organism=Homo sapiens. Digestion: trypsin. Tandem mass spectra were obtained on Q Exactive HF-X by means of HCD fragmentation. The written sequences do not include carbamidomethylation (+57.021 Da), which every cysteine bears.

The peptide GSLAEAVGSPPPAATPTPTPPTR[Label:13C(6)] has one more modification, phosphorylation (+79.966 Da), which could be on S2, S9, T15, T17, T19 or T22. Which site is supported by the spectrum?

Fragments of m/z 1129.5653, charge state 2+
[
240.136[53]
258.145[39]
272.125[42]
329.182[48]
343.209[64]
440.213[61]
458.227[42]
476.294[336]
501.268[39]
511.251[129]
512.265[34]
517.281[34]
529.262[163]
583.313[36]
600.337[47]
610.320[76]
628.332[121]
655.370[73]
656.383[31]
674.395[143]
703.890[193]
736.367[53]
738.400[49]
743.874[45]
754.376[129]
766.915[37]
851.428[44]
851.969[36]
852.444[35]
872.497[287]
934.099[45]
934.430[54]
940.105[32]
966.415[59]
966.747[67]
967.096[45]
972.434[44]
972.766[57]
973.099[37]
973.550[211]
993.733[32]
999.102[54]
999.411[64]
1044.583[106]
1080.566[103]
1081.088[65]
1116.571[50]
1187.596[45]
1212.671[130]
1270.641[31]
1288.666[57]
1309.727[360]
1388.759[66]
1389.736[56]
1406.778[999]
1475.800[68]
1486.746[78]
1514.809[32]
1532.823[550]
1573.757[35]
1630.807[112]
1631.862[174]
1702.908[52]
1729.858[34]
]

The modification lies on S9, hence GSLAEAVGS[Phospho]PPPAATPTPTPPTR[Label:13C(6)]. Localization to S9 is in line with y9 at 973.550, y13 at 1309.727 and y14 at 1406.778; localization to T15 is not. There is a fit between b6 at 529.262, b7 at 628.332 and y16 at 1630.807 and S9, and none between b6 at 529.262, b7 at 628.332 and y16 at 1630.807 and S2. Take y8 at 872.497, y13 at 1309.727 and y14 at 1406.778: this evidence fits S9 and not T17.

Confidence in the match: 99%
Peak labels:
m/z 1406.78: y14
m/z 1532.82: y16-H3PO4
m/z 1309.73: y13
m/z 476.29: y4
m/z 872.50: y8
m/z 973.55: y9
m/z 703.89: y14(2+)
m/z 529.26: b6
m/z 674.40: y6
m/z 1212.67: y12
m/z 511.25: b6-H2O
m/z 754.38: b9-H3PO4
m/z 628.33: b7
m/z 1630.81: y16
m/z 1044.58: y10
m/z 1080.57: precursor-H3PO4(2+)
m/z 1486.75: b17-H3PO4
m/z 610.32: b7-H2O
m/z 655.37: y13(2+)
m/z 1475.80: y15-H3PO4
m/z 1388.76: y14-H2O
m/z 440.21: b5-H2O
m/z 1288.67: b15-H3PO4
m/z 1389.74: y14-NH3
m/z 240.14: b3-H2O
m/z 1116.57: b13-H3PO4
m/z 738.40: y15-H3PO4(2+)
m/z 329.18: b4
m/z 600.34: a7
m/z 1187.60: b14-H3PO4
m/z 851.43: b10-H3PO4
m/z 458.23: b5
m/z 272.13: internal AEA
m/z 258.15: b3
m/z 501.27: a6
m/z 766.92: y16-H3PO4(2+)
m/z 851.97: y18-H3PO4(2+)
m/z 1729.86: y17
m/z 656.38: y6-H2O